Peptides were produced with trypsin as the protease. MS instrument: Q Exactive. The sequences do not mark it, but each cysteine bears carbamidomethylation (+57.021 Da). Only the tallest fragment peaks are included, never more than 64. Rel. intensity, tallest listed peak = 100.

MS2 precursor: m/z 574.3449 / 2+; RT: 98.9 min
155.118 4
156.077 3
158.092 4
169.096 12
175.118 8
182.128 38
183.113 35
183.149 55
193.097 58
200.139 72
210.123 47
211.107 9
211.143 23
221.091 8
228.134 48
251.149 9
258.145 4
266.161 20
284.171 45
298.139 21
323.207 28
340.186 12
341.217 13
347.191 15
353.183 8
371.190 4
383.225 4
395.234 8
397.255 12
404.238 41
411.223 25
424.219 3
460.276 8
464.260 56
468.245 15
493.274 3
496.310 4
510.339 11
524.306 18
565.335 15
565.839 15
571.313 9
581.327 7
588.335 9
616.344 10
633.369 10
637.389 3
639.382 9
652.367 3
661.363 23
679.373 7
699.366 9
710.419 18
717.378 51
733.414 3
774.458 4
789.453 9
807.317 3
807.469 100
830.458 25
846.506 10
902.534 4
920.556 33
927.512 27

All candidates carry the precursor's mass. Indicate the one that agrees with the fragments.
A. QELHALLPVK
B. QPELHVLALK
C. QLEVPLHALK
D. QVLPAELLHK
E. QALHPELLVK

D

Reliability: 0.99
Marked peaks:
ion	m/z
internal-PA	169.096
internal-LP-CO	183.149
a2	200.139
b2-H2O	210.123
b2-NH3	211.107
internal-LP	211.143
b2	228.134
internal-LH	251.149
y2-H2O	266.161
y2	284.171
internal-PAE	298.139
b3-H2O	323.207
b3	341.217
y7-H2O 2+	395.234
y3	397.255
y7 2+	404.238
internal-LPAE	411.223
internal-ELLH	493.274
y4	510.339
internal-PAELL	524.306
prec-H2O 2+	565.335
prec-H2O 2+ iso1	565.839
y5	639.382
internal-PAELLH	661.363
y6	710.419
y7-H2O	789.453
y7	807.469
b8-H2O	846.506
y8	920.556
Looks chimeric with: GYPIEQLAEK/2 at m/z 574.30, with b2 221.091, y3 347.191, y4 460.276, y5 588.335, y6 717.378, y7 830.458, y8 927.512